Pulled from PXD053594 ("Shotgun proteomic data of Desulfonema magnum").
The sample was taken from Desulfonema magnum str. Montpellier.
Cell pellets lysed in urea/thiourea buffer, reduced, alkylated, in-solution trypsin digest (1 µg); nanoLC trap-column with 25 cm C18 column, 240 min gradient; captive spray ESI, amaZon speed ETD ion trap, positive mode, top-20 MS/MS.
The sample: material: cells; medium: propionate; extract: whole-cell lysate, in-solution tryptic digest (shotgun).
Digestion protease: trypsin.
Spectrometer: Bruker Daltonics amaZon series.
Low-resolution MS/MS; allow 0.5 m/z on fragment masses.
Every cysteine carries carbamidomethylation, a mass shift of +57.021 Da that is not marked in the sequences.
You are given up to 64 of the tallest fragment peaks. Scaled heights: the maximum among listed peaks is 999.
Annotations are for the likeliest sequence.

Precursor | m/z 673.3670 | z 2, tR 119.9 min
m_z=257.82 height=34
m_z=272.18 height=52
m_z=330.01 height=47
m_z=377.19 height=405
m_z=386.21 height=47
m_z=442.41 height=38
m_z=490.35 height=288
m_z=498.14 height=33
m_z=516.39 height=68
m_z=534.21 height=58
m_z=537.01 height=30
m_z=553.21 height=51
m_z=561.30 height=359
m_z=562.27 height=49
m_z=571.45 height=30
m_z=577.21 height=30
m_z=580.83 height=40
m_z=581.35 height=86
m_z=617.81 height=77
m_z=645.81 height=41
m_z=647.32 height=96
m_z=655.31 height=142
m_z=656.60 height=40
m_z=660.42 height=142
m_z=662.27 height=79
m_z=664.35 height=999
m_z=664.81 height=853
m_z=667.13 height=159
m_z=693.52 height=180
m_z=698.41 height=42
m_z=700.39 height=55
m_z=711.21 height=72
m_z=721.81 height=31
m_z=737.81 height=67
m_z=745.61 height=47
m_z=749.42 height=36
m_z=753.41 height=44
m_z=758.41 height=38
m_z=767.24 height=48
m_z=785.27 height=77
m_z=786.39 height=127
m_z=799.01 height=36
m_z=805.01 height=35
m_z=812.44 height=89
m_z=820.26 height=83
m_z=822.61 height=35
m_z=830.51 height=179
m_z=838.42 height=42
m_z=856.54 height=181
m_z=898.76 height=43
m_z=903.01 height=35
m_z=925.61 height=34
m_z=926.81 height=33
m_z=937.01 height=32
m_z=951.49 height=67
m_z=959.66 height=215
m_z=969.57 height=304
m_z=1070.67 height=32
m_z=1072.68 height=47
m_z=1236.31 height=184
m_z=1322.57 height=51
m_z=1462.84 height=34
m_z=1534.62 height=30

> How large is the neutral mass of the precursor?
First m/z − 1.00728, then × 2: 1344.719 Da.

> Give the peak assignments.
[(377.19, "y3 +TEK"), (490.35, "y4 +L"), (561.30, "y5 +A"), (660.42, "y6 +V"), (830.51, "y8 +GL"), (959.66, "y9 +E"), (1072.68, "y10 +I"), (537.01, "y10(2+)"), (516.39, "b5"), (785.27, "b8 +GLV"), (856.54, "b9 +A"), (969.57, "b10 +L"), (1070.67, "b11 +T"), (812.44, "y8-H2O"), (498.14, "b5-H2O"), (838.42, "b9-H2O"), (951.49, "b10-H2O"), (664.35, "prec-H2O(2+)"), (562.27, "y5 13C")]

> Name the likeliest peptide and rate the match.
ADSIEGLVALTEK
How sure: confident, 99%
Close rivals: none in contention

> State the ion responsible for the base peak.
m/z 664.35 is due to prec-H2O(2+), that is, the whole peptide after loss of water.

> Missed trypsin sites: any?
The peptide contains none.

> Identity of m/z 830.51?
At m/z 830.51 the ion is y8, which denotes the last 8 residues (GLVALTEK), charge 1+.

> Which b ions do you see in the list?
b5, b8, b9, b10 and b11.